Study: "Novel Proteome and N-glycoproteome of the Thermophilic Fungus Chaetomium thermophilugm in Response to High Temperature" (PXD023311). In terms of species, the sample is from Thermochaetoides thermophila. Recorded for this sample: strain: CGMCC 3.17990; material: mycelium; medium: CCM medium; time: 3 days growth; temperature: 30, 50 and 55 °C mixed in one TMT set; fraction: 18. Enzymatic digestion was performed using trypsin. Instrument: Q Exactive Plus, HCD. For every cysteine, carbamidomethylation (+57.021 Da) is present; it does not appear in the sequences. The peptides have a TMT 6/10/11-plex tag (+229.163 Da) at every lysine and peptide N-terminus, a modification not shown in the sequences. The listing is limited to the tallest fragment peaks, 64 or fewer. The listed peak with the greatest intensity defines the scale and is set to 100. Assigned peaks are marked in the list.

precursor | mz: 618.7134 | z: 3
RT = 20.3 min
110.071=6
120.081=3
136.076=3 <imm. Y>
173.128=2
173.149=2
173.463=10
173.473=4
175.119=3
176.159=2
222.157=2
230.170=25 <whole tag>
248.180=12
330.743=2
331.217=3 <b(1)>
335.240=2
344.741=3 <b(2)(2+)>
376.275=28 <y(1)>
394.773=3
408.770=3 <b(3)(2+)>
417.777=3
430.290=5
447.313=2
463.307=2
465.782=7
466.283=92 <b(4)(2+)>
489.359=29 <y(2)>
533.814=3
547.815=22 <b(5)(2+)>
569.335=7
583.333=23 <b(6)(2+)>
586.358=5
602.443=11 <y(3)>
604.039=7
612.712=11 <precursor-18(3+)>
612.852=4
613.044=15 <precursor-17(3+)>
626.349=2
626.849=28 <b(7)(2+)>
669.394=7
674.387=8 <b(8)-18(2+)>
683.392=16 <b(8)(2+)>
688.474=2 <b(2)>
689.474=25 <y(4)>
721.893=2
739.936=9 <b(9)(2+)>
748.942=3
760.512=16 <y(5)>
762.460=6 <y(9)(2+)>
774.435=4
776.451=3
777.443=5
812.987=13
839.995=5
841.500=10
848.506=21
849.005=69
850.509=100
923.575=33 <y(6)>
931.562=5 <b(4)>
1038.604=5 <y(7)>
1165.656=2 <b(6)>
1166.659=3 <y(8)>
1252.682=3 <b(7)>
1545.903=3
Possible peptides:
1) TKQDYASILK [99%]
PTMs: only the fixed ones; Formula: C76[13C]12H147N16[15N]3O23; Theoretical neutral mass: 1853.1231 Da; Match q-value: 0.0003; Species: Chaetomium thermophilum; Precursor neutral mass: 1853.118 Da; Order not fixed by the main ion series: none